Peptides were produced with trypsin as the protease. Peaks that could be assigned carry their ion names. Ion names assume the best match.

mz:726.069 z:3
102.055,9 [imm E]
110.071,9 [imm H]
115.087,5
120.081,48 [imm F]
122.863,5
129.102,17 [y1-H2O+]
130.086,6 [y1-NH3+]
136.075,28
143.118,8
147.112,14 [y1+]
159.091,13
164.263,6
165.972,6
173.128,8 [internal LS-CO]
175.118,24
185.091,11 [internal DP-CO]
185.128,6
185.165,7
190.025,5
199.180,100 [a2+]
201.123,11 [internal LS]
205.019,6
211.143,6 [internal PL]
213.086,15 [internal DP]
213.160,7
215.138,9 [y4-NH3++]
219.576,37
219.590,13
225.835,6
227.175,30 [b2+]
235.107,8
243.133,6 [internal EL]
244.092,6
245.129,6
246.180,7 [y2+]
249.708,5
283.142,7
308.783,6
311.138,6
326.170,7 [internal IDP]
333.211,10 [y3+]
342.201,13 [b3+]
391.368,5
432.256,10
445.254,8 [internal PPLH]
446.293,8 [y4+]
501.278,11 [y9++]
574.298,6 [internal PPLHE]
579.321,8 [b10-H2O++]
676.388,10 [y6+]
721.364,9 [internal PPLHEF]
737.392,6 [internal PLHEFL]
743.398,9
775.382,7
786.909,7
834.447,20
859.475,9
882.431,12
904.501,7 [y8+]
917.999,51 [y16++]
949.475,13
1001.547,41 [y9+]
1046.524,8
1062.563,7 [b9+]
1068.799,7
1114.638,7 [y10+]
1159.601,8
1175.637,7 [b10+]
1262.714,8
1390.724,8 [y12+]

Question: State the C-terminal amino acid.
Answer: K, lysine.

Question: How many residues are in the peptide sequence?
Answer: Its length is 19 residues.

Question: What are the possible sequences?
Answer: LIDPPLHEFLPDLTELSVK
Assignment confidence: 99%

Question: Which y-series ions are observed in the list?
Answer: y1, y2, y3, y4, y6, y8, y9, y10, y12 and y16.

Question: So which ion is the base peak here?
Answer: That's a2+ at m/z 199.180, in other words the first 2 residues (LI), charge 1+, minus CO.